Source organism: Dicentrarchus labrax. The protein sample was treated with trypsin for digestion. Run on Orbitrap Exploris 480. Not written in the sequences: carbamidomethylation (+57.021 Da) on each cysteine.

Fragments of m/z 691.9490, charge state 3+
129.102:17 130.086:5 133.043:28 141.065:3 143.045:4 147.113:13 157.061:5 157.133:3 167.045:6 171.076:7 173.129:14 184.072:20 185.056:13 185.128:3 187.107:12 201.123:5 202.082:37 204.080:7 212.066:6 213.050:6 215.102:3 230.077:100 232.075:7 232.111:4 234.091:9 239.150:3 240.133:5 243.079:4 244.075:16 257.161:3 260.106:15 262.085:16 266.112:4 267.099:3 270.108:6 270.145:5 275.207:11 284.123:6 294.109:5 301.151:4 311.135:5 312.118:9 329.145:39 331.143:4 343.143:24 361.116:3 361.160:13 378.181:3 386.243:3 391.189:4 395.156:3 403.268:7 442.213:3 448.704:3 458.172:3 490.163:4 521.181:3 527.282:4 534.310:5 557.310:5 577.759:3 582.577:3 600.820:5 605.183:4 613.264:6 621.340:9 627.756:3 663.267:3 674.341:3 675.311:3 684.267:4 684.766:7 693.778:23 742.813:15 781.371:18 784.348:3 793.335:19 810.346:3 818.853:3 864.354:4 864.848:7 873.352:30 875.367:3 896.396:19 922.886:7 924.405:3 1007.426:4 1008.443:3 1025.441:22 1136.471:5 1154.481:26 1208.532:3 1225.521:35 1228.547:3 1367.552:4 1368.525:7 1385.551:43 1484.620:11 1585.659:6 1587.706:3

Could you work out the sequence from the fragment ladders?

Converting the precursor at m/z 691.9490 (3+) to neutral mass gives 2072.825 Da.

In the y series, reading runs from the C-terminus and begins at water plus a proton (19.018):
y1 147.113: +128.095 = K
y2 275.207: +128.094 = K
y3 403.268: +128.061 = Q
y4 534.310: +131.042 = M
y5 621.340: +87.030 = S
y6 781.371: +160.031 = C(+57.02)
y7 896.396: +115.025 = maybe D
y8 1025.441: +129.045 = E
y9 1154.481: +129.040 = E
y10 1225.521: +71.040 = A
y11 1385.551: +160.030 = C(+57.02)
y12 1484.620: +99.069 = V
y13 1585.659: +101.039 = T
From the end of the y ladder to the whole peptide (MH+): 488.17 = a stretch that the mass alone does not identify

b-ion series, N-terminus onward, starting at 1.007 (a proton):
b2 230.077: +229.070 = a mass that would fit D + N
b3 329.145: +99.068 = V

From b 329.145, y 1585.659 and the neutral mass: 160.04 = C(+57.02)

That gives {229.070}VCTVCAEE{115.025}CSMQKK; these steps do not settle the rest.

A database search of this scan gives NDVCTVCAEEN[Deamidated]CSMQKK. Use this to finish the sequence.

229.070: ND, 229.070 by calculation
115.025: N[Deamidated], 115.027 by calculation
Whole peptide: calculated 2072.827 Da, measured 2072.825.

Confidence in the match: confident, 99%
Labelled peaks: y1-H2O+ at 129.10, y1-NH3+ at 130.09, C(cam) immonium at 133.04, y1+ at 147.11, internal-TV-CO at 173.13, internal-DV-CO at 187.11, internal-TV at 201.12, a2+ at 202.08, internal-CA-CO at 204.08, b2-H2O+ at 212.07, b2-NH3+ at 213.05, internal-DV at 215.10, b2+ at 230.08, internal-CA at 232.08, internal-VC-CO at 232.11, internal-CT-CO at 234.09, internal-CT-H2O at 244.08, internal-QK at 257.16, internal-VC at 260.11, internal-CT at 262.09, y2+ at 275.21, a3+ at 301.15, b3-H2O+ at 311.14, b3-NH3+ at 312.12, b3+ at 329.15, internal-VCA at 331.14, internal-CAE at 361.12, y3-NH3+ at 386.24, y6++ at 391.19, y3+ at 403.27, y7++ at 448.70, internal-CAEE at 490.16, internal-CTVC at 521.18, y4+ at 534.31, y10++ at 613.26, y5+ at 621.34, y11-H2O++ at 684.27, y11-NH3++ at 684.77, y12++ at 742.81, y6+ at 781.37, y13++ at 793.34, y14-H2O++ at 864.35, y14-NH3++ at 864.85, y14++ at 873.35, y7+ at 896.40, y15++ at 922.89, y8-H2O+ at 1007.43, y8+ at 1025.44, y9-H2O+ at 1136.47, y9+ at 1154.48, y10+ at 1225.52, y11-H2O+ at 1367.55, y11-NH3+ at 1368.53, y11+ at 1385.55, y12+ at 1484.62, y13+ at 1585.66